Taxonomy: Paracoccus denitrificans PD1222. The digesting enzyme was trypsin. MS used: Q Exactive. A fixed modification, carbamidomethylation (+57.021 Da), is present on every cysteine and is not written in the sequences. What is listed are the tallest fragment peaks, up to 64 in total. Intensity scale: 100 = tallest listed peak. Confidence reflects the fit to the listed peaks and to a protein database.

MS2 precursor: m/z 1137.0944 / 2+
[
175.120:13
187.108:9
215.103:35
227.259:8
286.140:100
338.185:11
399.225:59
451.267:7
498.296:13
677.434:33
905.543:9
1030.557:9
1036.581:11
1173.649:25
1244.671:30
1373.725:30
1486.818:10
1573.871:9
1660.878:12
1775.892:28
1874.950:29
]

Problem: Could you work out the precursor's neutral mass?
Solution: 2272.174 Da, the result of (m/z minus 1.00728) times 2.

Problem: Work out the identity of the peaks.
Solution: 175.12 (y1); 187.11 (a2); 215.10 (b2); 286.14 (b3); 338.19 (y2); 399.23 (b4); 451.27 (y3); 498.30 (b5); 677.43 (y5); 905.54 (y7); 1036.58 (y8); 1173.65 (y9); 1244.67 (y10); 1373.73 (y11); 1486.82 (y12); 1573.87 (y13); 1660.88 (y14); 1775.89 (y15); 1874.95 (y16)

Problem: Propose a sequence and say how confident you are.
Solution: DVAIVDSSIEAHMLDLLIYR
Reliability: 99%

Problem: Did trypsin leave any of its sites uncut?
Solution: None were missed.

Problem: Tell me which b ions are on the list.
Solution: b2, b3, b4 and b5.